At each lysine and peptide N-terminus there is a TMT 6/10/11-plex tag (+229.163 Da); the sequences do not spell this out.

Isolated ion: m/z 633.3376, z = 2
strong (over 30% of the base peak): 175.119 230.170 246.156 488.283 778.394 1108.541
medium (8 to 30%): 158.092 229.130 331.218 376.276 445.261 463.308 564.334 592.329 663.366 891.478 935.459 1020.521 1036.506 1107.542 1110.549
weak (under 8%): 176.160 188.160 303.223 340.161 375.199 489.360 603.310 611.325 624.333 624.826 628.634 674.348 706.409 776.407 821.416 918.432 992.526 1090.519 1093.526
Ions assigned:
* 175.119 = y1
* 246.156 = y2
* 375.199 = y3
* 488.283 = y4
* 603.310 = y5
* 674.348 = y6
* 821.416 = y7
* 935.459 = y8
* 331.218 = b1
* 445.261 = b2
* 592.329 = b3
* 663.366 = b4
* 778.394 = b5
* 891.478 = b6
* 1020.521 = b7
* 158.092 = y1-NH3
* 229.130 = y2-NH3
* 918.432 = y8-NH3
* 303.223 = a1
* 564.334 = a3
* 992.526 = a7
* 624.333 = precursor-H2O²⁺
* 624.826 = precursor-NH3²⁺
* 230.170 = intact tag
Match: TNFADIEAR
Match probability: 99%
Formula: C52[13C]4H89N14[15N]O18
Precursor error: -0.6 ppm
Cleavages seen: 8 of 8
Protein: ADP-ribosylation factor GTPase activating protein 3, isoform H (ArfGAP3, A8JNX0)
Position in protein: 240-248
Measured neutral mass: 1264.661 Da
Residues the ladder does not order: none

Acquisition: Sample source (organism): Drosophila melanogaster. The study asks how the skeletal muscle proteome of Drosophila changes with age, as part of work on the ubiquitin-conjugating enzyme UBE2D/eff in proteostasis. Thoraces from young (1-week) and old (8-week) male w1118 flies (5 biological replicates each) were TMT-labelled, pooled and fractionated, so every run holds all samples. Experimental condition: run type: fraction series; strain: w1118; material: thorax (skeletal muscle), male; mixed conditions: age 1 week and 8 weeks; fraction: 12. The protease used was trypsin. Instrument: Orbitrap Fusion; fragmentation: HCD.